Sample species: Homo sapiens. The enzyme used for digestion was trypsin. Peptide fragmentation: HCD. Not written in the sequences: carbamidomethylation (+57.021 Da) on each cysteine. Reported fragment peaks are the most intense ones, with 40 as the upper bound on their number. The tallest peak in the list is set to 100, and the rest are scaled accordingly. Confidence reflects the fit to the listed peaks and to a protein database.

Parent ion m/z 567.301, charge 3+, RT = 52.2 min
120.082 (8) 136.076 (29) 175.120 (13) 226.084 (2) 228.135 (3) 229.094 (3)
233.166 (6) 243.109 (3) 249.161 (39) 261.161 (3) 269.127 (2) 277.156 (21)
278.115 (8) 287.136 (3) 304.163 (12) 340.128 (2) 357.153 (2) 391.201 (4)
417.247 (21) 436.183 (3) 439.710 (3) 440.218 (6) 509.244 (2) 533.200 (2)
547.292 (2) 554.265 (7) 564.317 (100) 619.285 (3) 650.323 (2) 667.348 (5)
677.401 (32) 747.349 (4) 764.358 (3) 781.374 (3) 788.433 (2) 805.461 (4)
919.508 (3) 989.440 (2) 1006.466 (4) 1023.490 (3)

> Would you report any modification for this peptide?
No, there is none to report.

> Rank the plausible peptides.
YLYNLNNQIFIER (prob. 99%)

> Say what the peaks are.
| m/z | ion |
|---|---|
| 564.317 | y4+ |
| 249.161 | a2+ |
| 677.401 | y5+ |
| 136.076 | immonium Y |
| 277.156 | b2+ |
| 417.247 | y3+ |
| 175.120 | y1+ |
| 304.163 | y2+ |
| 278.115 | internal YN |
| 120.082 | immonium F |
| 554.265 | b4+ |
| 233.166 | internal IF-CO |
| 440.218 | b3+ |
| 667.348 | b5+ |
| 391.201 | internal LYN |
| 1006.466 | b8-NH3+ |
| 805.461 | y6+ |
| 243.109 | internal NQ |
| 229.094 | internal NN |
| 228.135 | internal NL |
| 1023.490 | b8+ |
| 287.136 | y2-NH3+ |
| 764.358 | b6-NH3+ |
| 919.508 | y7+ |
| 261.161 | internal IF |
| 547.292 | y4-NH3+ |
| 650.323 | b5-NH3+ |
| 788.433 | y6-NH3+ |
| 357.153 | internal NNQ |

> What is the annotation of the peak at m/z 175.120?
m/z 175.120 represents y1+, namely the last residue (R), charge 1+.

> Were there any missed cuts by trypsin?
Missed sites: 0.

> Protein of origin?
WASH complex subunit 4 (WASHC4, Q2M389), residues 796 to 808.